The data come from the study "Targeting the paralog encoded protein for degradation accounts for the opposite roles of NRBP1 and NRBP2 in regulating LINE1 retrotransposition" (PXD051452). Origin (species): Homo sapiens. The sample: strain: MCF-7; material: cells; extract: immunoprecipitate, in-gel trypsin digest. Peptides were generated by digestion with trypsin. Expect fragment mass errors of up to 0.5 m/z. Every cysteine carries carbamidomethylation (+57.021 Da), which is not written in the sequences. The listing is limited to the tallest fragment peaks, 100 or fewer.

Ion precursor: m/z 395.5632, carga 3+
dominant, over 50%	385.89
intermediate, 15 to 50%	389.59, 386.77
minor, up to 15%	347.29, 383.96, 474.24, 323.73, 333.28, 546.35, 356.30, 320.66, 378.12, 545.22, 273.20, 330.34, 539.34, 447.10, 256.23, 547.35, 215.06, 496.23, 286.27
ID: ARTPLTAAQQK (highly likely)
Mods: none
Formula: C50H89N17O16
Calculated mass: 1183.6673 Da
Matched intensity: 21%
Bonds covered: 3 of 10
Protein match: Protein capicua homolog (CIC, Q96RK0)
Protein positions: 470-480
Taxon: Homo sapiens
Precursor neutral mass: 1183.668 Da
Order taken from the database: A1-L5, A8-K11
Assigned peaks: b6^2 320.66; y6^2 323.73; b7-H2O^2 347.29; b7^2 356.30; precursor-H2O^3 389.59; y4 474.24; y5 545.22